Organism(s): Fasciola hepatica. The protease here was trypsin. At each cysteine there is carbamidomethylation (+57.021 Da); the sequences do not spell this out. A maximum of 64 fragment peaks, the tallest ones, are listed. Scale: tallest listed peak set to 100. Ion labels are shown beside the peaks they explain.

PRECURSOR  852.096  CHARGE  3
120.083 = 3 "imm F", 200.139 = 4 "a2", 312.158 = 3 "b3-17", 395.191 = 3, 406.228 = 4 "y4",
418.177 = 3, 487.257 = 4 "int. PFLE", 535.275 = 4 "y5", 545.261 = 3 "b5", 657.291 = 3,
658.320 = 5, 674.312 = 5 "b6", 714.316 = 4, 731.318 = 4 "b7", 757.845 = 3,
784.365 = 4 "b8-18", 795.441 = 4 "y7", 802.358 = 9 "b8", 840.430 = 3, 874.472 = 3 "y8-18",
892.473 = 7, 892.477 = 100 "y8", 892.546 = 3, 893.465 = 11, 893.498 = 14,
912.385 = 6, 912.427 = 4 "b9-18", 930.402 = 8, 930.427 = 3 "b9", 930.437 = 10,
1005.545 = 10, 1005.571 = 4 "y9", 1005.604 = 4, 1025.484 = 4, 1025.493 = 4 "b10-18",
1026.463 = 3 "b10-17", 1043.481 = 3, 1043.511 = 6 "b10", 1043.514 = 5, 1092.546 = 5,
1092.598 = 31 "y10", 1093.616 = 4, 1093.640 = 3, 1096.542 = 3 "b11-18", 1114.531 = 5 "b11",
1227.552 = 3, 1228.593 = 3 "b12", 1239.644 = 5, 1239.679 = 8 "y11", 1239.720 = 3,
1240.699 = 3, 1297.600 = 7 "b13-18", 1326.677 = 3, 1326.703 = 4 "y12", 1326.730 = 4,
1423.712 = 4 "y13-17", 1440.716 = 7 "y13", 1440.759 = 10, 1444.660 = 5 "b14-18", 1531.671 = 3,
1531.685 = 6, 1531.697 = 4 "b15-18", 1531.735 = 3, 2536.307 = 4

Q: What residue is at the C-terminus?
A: K, that is, lysine.

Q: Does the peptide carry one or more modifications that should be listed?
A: No reportable modification.

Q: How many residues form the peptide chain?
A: 24 amino acid residues.

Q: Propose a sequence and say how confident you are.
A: {"QVTTDEGAQLANSFSIPFLETSAK": 0.99}

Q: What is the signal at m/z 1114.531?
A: Peak at m/z 1114.531, assigned b11: the first 11 residues (QVTTDEGAQLA), charge 1+.

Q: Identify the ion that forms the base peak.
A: That's y8 at m/z 892.477, in other words the last 8 residues (PFLETSAK), charge 1+.

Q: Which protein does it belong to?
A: Ras-related protein Rab-13 (D915_001410, A0A4E0RM00), residues 130 to 153.